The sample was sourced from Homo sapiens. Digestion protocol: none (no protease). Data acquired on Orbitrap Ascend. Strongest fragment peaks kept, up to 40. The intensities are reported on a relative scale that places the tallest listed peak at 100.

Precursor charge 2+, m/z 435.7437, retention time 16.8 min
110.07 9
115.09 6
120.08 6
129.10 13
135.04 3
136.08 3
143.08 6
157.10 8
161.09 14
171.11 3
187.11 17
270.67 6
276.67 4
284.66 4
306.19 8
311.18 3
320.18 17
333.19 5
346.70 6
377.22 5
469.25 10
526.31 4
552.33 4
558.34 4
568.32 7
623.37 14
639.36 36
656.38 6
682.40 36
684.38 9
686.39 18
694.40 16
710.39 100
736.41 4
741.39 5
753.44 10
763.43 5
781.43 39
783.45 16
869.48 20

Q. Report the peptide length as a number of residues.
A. Peptide length = 9 residues.

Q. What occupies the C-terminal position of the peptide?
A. Alanine, i.e. A.

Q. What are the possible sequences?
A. SPQRVAAAA, 0.99

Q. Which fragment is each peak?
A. 143.08 = y2-H2O, 157.10 = a2, 161.09 = y2, 171.11 = int. VA, 284.66 = b5 2+, 311.18 = b6-H2O 2+, 320.18 = b6 2+, 346.70 = b7-H2O 2+, 469.25 = b4, 552.33 = int. PQRVA, 558.34 = y6, 568.32 = b5, 623.37 = int. PQRVAA, 639.36 = b6, 682.40 = a7, 686.39 = y7, 710.39 = b7, 753.44 = a8, 781.43 = b8, 783.45 = y8

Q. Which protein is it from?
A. Atlastin-3 (ATL3, Q6DD88), residues 3 to 11.